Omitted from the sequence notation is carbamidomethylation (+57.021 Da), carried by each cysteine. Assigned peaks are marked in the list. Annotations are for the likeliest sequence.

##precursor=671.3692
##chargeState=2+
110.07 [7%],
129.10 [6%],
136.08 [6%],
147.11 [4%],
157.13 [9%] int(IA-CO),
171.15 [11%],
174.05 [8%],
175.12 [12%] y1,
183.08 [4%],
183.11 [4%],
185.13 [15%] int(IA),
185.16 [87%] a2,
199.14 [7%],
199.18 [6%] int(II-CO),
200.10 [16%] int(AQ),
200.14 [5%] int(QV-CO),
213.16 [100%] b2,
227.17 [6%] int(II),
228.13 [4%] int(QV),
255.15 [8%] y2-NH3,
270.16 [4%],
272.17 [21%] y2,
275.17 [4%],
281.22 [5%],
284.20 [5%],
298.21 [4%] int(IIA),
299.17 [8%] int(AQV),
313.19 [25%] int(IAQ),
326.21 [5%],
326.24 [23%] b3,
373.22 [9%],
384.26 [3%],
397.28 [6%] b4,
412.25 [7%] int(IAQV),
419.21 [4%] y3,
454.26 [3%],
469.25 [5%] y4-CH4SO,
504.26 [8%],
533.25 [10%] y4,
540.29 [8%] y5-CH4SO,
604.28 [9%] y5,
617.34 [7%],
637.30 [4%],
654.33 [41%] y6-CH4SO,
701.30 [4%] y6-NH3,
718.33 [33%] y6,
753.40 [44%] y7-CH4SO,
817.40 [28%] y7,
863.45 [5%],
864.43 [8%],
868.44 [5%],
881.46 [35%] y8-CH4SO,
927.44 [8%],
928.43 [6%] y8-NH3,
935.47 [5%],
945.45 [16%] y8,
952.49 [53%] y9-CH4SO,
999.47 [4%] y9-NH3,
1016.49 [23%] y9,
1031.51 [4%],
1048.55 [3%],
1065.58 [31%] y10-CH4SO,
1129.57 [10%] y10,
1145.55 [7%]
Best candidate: VIIAQVNANM[Oxidation]PR (prob. 99%)
Elemental formula: C57H100N18O17S
Monoisotopic mass: 1340.7235 Da
Error: +0.3 ppm
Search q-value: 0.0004

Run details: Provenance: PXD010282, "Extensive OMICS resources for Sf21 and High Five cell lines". The study's record names Spodoptera frugiperda and Trichoplusia ni. Recorded for this sample: strain: Sf21; material: cells; extract: tryptic peptides, high pH reversed-phase prefractionated; method: MaxQuant Andromeda peak list, HCD FTMS. The digesting enzyme was trypsin. Charge deconvolution was applied to those fragments whose charge was readable.